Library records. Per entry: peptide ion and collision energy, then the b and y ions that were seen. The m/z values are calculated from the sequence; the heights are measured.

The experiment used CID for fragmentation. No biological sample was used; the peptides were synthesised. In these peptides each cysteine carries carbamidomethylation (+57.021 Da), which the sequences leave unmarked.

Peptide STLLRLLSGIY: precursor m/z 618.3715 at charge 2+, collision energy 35
mass_to_charge 182.081 i 4.0 assignment y1
mass_to_charge 295.165 i 3.0 assignment y2
mass_to_charge 352.187 i 7.0 assignment y3
mass_to_charge 415.255 i 3.0 assignment b4
mass_to_charge 439.219 i 25.0 assignment y4
mass_to_charge 471.293 i 18.0 assignment b9²⁺
mass_to_charge 524.332 i 3.0 assignment y9²⁺
mass_to_charge 527.835 i 100.0 assignment b10²⁺
mass_to_charge 552.303 i 4.0 assignment y5
mass_to_charge 571.356 i 6.0 assignment b5
mass_to_charge 574.856 i 2.0 assignment y10²⁺
mass_to_charge 665.387 i 3.0 assignment y6
mass_to_charge 684.440 i 4.0 assignment b6
mass_to_charge 797.524 i 61.0 assignment b7
mass_to_charge 821.488 i 5.0 assignment y7
mass_to_charge 884.556 i 28.0 assignment b8
mass_to_charge 934.572 i 3.0 assignment y8
mass_to_charge 941.578 i 27.0 assignment b9
mass_to_charge 1054.662 i 25.0 assignment b10

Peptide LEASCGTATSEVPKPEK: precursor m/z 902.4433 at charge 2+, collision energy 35
mass_to_charge 314.171 i 4.0 assignment b3
mass_to_charge 373.208 i 49.0 assignment y3
mass_to_charge 401.203 i 1.0 assignment b4
mass_to_charge 501.303 i 5.0 assignment y4
mass_to_charge 543.295 i 4.0 assignment y10²⁺
mass_to_charge 561.234 i 3.0 assignment b5
mass_to_charge 598.356 i 100.0 assignment y5
mass_to_charge 618.255 i 2.0 assignment b6
mass_to_charge 622.330 i 2.0 assignment y12²⁺
mass_to_charge 697.424 i 31.0 assignment y6
mass_to_charge 702.345 i 11.0 assignment y13²⁺
mass_to_charge 716.343 i 2.0 assignment b14²⁺
mass_to_charge 719.303 i 5.0 assignment b7
mass_to_charge 745.861 i 23.0 assignment y14²⁺
mass_to_charge 781.380 i 78.0 assignment y15²⁺
mass_to_charge 790.340 i 6.0 assignment b8
mass_to_charge 826.467 i 11.0 assignment y7
mass_to_charge 829.391 i 6.0 assignment b16²⁺
mass_to_charge 845.901 i 7.0 assignment y16²⁺
mass_to_charge 891.388 i 3.0 assignment b9
mass_to_charge 913.499 i 24.0 assignment y8
mass_to_charge 978.420 i 2.0 assignment b10
mass_to_charge 1014.547 i 46.0 assignment y9
mass_to_charge 1085.584 i 37.0 assignment y10
mass_to_charge 1107.462 i 10.0 assignment b11
mass_to_charge 1186.631 i 17.0 assignment y11
mass_to_charge 1206.531 i 39.0 assignment b12
mass_to_charge 1243.653 i 42.0 assignment y12
mass_to_charge 1303.583 i 1.0 assignment b13
mass_to_charge 1403.683 i 14.0 assignment y13
mass_to_charge 1431.678 i 9.0 assignment b14
mass_to_charge 1490.716 i 7.0 assignment y14
mass_to_charge 1528.731 i 1.0 assignment b15
mass_to_charge 1561.753 i 4.0 assignment y15
mass_to_charge 1657.774 i 3.0 assignment b16

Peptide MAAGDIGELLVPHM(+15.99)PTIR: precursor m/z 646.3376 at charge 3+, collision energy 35
mass_to_charge 203.085 i 3.0 assignment b2
mass_to_charge 274.122 i 3.0 assignment b3
mass_to_charge 385.703 i 7.0 assignment y6²⁺
mass_to_charge 434.229 i 13.0 assignment y7²⁺
mass_to_charge 446.170 i 3.0 assignment b5
mass_to_charge 483.763 i 34.0 assignment y8²⁺
mass_to_charge 486.303 i 3.0 assignment y4
mass_to_charge 540.305 i 3.0 assignment y9²⁺
mass_to_charge 559.254 i 6.0 assignment b6
mass_to_charge 596.847 i 5.0 assignment y10²⁺
mass_to_charge 616.276 i 1.0 assignment b7
mass_to_charge 633.339 i 1.0 assignment y5
mass_to_charge 661.368 i 2.0 assignment y11²⁺
mass_to_charge 689.879 i 32.0 assignment y12²⁺
mass_to_charge 746.421 i 16.0 assignment y13²⁺
mass_to_charge 770.398 i 1.0 assignment y6
mass_to_charge 803.935 i 8.0 assignment y14²⁺
mass_to_charge 832.445 i 27.0 assignment y15²⁺
mass_to_charge 858.403 i 2.0 assignment b9
mass_to_charge 867.964 i 100.0 assignment y16²⁺
mass_to_charge 903.483 i 27.0 assignment y17²⁺
mass_to_charge 966.519 i 1.0 assignment y8
mass_to_charge 971.487 i 9.0 assignment b10
mass_to_charge 1070.555 i 2.0 assignment b11

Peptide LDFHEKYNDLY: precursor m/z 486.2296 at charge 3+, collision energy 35
mass_to_charge 182.081 i 13.0 assignment y1
mass_to_charge 524.235 i 2.0 assignment y4
mass_to_charge 581.762 i 8.0 assignment b9²⁺
mass_to_charge 638.304 i 100.0 assignment b10²⁺
mass_to_charge 672.299 i 2.0 assignment y10²⁺

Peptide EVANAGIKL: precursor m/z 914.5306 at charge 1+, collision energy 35
mass_to_charge 260.197 i 12.9 assignment y2
mass_to_charge 300.155 i 3.2 assignment b3
mass_to_charge 373.281 i 6.5 assignment y3
mass_to_charge 430.302 i 54.8 assignment y4
mass_to_charge 485.235 i 25.8 assignment b5
mass_to_charge 501.340 i 51.6 assignment y5
mass_to_charge 542.257 i 38.7 assignment b6
mass_to_charge 615.382 i 74.2 assignment y6
mass_to_charge 655.341 i 100.0 assignment b7
mass_to_charge 686.420 i 87.1 assignment y7
mass_to_charge 783.436 i 45.2 assignment b8
mass_to_charge 785.488 i 41.9 assignment y8

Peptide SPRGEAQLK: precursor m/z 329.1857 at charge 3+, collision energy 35
mass_to_charge 147.113 i 7.0 assignment y1
mass_to_charge 171.100 i 1.0 assignment b3²⁺
mass_to_charge 185.092 i 4.0 assignment b2
mass_to_charge 199.611 i 2.0 assignment b4²⁺
mass_to_charge 230.150 i 2.0 assignment y4²⁺
mass_to_charge 260.197 i 5.0 assignment y2
mass_to_charge 264.132 i 8.0 assignment b5²⁺
mass_to_charge 294.671 i 4.0 assignment y5²⁺
mass_to_charge 323.182 i 100.0 assignment y6²⁺
mass_to_charge 341.193 i 2.0 assignment b3
mass_to_charge 363.680 i 2.0 assignment b7²⁺
mass_to_charge 388.255 i 5.0 assignment y3
mass_to_charge 398.215 i 2.0 assignment b4
mass_to_charge 401.233 i 21.0 assignment y7²⁺
mass_to_charge 420.222 i 6.0 assignment b8²⁺
mass_to_charge 449.759 i 57.0 assignment y8²⁺
mass_to_charge 459.293 i 12.0 assignment y4
mass_to_charge 527.257 i 2.0 assignment b5
mass_to_charge 598.294 i 1.0 assignment b6

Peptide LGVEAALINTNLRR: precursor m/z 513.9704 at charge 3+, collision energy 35
mass_to_charge 171.113 i 4.0 assignment b2
mass_to_charge 270.181 i 6.0 assignment b3
mass_to_charge 387.222 i 3.0 assignment y6²⁺
mass_to_charge 399.224 i 6.0 assignment b4
mass_to_charge 444.304 i 12.0 assignment y3
mass_to_charge 470.261 i 4.0 assignment b5
mass_to_charge 500.307 i 11.0 assignment y8²⁺
mass_to_charge 535.825 i 25.0 assignment y9²⁺
mass_to_charge 541.298 i 2.0 assignment b6
mass_to_charge 571.344 i 39.0 assignment y10²⁺
mass_to_charge 635.865 i 66.0 assignment y11²⁺
mass_to_charge 654.382 i 2.0 assignment b7
mass_to_charge 685.399 i 63.0 assignment y12²⁺
mass_to_charge 713.910 i 100.0 assignment y13²⁺

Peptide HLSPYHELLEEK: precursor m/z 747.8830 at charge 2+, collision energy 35
mass_to_charge 251.150 i 27.0 assignment b2
mass_to_charge 276.155 i 6.0 assignment y2
mass_to_charge 338.182 i 7.0 assignment b3
mass_to_charge 405.198 i 3.0 assignment y3
mass_to_charge 432.704 i 2.0 assignment b7²⁺
mass_to_charge 489.246 i 3.0 assignment b8²⁺
mass_to_charge 518.282 i 5.0 assignment y4
mass_to_charge 530.769 i 2.0 assignment y8²⁺
mass_to_charge 545.788 i 3.0 assignment b9²⁺
mass_to_charge 579.295 i 8.0 assignment y9²⁺
mass_to_charge 598.298 i 4.0 assignment b5
mass_to_charge 610.309 i 8.0 assignment b10²⁺
mass_to_charge 622.812 i 10.0 assignment y10²⁺
mass_to_charge 631.366 i 7.0 assignment y5
mass_to_charge 674.830 i 22.0 assignment b11²⁺
mass_to_charge 679.354 i 17.0 assignment y11²⁺
mass_to_charge 735.357 i 3.0 assignment b6
mass_to_charge 760.409 i 4.0 assignment y6
mass_to_charge 864.400 i 5.0 assignment b7
mass_to_charge 897.468 i 5.0 assignment y7
mass_to_charge 977.484 i 6.0 assignment b8
mass_to_charge 1060.531 i 4.0 assignment y8
mass_to_charge 1090.568 i 8.0 assignment b9
mass_to_charge 1157.584 i 57.0 assignment y9
mass_to_charge 1219.611 i 20.0 assignment b10
mass_to_charge 1244.616 i 100.0 assignment y10
mass_to_charge 1348.653 i 5.0 assignment b11
mass_to_charge 1357.700 i 7.0 assignment y11

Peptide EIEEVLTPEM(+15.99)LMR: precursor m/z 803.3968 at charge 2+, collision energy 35
mass_to_charge 306.159 i 1.0 assignment y2
mass_to_charge 372.177 i 1.0 assignment b3
mass_to_charge 501.219 i 4.0 assignment b4
mass_to_charge 566.279 i 3.0 assignment y4
mass_to_charge 600.288 i 26.0 assignment b5
mass_to_charge 682.333 i 5.0 assignment y11²⁺
mass_to_charge 695.321 i 10.0 assignment y5
mass_to_charge 713.372 i 43.0 assignment b6
mass_to_charge 792.374 i 100.0 assignment y6
mass_to_charge 814.419 i 13.0 assignment b7
mass_to_charge 893.422 i 90.0 assignment y7
mass_to_charge 1006.506 i 53.0 assignment y8
mass_to_charge 1105.574 i 10.0 assignment y9
mass_to_charge 1187.550 i 1.0 assignment b10
mass_to_charge 1234.617 i 4.0 assignment y10
mass_to_charge 1300.634 i 2.0 assignment b11
mass_to_charge 1363.660 i 2.0 assignment y11
mass_to_charge 1431.675 i 5.0 assignment b12

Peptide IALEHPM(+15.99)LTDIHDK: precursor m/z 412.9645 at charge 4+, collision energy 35
mass_to_charge 185.128 i 10.5 assignment b2
mass_to_charge 200.103 i 1.2 assignment y3²⁺
mass_to_charge 243.457 i 1.2 assignment y6³⁺
mass_to_charge 256.645 i 30.2 assignment y4²⁺
mass_to_charge 362.515 i 12.8 assignment y9³⁺
mass_to_charge 399.199 i 3.5 assignment y3
mass_to_charge 488.910 i 2.3 assignment y12³⁺
mass_to_charge 512.283 i 1.2 assignment y4
mass_to_charge 512.589 i 100.0 assignment y13³⁺
mass_to_charge 543.268 i 8.1 assignment y9²⁺
mass_to_charge 564.314 i 2.3 assignment b5
mass_to_charge 569.284 i 12.8 assignment b10²⁺
mass_to_charge 611.798 i 4.7 assignment y10²⁺
mass_to_charge 627.310 i 2.3 assignment y5
mass_to_charge 676.319 i 17.4 assignment y11²⁺